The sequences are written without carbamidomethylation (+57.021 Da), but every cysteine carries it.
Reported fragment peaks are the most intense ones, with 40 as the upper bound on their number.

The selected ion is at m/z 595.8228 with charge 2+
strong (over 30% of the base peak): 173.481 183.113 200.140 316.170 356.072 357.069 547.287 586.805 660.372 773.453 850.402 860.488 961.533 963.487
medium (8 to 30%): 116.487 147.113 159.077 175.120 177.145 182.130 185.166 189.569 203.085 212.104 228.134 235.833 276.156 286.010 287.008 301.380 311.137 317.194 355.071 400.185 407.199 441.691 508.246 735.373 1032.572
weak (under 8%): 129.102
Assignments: 159.077 (b2); 175.120 (y1); 212.104 (b3-H2O); 317.194 (y3); 400.185 (b5-H2O); 547.287 (y5); 660.372 (y6); 773.453 (y7); 860.488 (y8); 961.533 (y9); 1032.572 (y10)
Peptide: ASATSILTEAAR, secure
PTMs: none; Formula: C49H87N15O19; Theoretical neutral mass: 1189.6303 Da; Explained intensity: 40%; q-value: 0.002; Species: Nitratidesulfovibrio vulgaris; Neutral mass: 1189.631 Da; Specificity: one end was not made by the enzyme; Order not fixed by the main ion series: A1-S2, T8-E9

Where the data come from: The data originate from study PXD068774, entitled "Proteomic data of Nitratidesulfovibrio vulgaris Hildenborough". In terms of species, the sample is from Nitratidesulfovibrio vulgaris str. Hildenborough. Cell pellets freeze-thaw lysed, deoxycholate, DTT/IAA, in-solution trypsin digestion, BSA spike, C18 ziptip desalting; nanoLC C18 120-min gradient, Orbitrap Fusion positive mode, CID MS2 in ion trap, label-free. Sample conditions: strain: Hildenborough DSM 644; material: whole cell pellet; treatment: no sulfamethoxazole; dose: 0 µM; medium: hydrogen, acetate, sulfate; time: day 31, late stationary phase; extract: tryptic digest of crude extract. Peptides were generated by digestion with trypsin. MS2 spectra: HCD, acquired on Orbitrap Fusion.